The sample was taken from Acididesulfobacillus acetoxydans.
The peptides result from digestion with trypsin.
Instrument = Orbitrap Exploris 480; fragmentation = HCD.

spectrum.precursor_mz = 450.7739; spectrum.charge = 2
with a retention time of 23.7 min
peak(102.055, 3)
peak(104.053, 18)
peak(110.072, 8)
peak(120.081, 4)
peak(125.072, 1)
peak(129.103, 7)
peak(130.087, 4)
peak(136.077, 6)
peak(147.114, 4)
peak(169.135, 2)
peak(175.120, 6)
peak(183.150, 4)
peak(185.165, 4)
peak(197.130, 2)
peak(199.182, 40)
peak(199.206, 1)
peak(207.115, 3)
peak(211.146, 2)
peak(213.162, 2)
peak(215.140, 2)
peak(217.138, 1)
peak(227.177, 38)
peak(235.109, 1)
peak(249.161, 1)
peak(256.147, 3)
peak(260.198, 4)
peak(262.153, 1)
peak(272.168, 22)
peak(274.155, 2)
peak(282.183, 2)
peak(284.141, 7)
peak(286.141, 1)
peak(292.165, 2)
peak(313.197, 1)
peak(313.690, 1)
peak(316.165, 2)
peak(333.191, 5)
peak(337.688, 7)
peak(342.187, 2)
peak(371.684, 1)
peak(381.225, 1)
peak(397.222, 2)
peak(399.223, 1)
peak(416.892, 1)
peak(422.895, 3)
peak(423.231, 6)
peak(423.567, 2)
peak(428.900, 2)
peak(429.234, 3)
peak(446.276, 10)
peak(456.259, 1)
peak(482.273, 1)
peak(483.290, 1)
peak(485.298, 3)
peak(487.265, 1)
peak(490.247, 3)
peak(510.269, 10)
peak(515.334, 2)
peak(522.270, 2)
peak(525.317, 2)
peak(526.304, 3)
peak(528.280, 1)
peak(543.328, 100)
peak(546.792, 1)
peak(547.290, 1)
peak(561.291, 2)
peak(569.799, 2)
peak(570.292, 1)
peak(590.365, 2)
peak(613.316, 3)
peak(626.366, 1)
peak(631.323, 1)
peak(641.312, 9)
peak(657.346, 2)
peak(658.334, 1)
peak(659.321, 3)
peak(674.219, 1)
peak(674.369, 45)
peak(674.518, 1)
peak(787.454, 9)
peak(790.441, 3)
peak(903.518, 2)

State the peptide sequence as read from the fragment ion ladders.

Converting the precursor at m/z 450.7739 (2+) to neutral mass gives 899.533 Da.

Series: y; read from: C-terminus; start: water plus a proton (19.018):
y1 175.120: +156.102 = R
y2 262.153: +87.033 = S
y3 333.191: +71.038 = A
y4 446.276: +113.085 = L/I
y5 543.328: +97.052 = P
y6 674.369: +131.041 = M
y7 787.454: +113.085 = L/I
The last y ion falls 113.09 short of MH+, which corresponds to L/I

The peptide assignment is LLMPLASR, for which the calculated mass is 899.526 Da. The steps do not tell L from I, so the letters chosen there are not shown by the ladders.

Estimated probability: 99%
Annotation: y5 543.328; y6 674.369; a2 199.182; b2 227.177; y5(2+) 272.168; immonium M 104.053; y4 446.276; y7 787.454; y6(2+) 337.688; y1 175.120; y3 333.191; int(PL-CO) 183.150; y5-NH3 526.304; int(PL) 211.146; y5-H2O 525.317; y6-NH3 657.346; y3-NH3 316.165; int(PLA) 282.183; int(LMP) 342.187; y2 262.153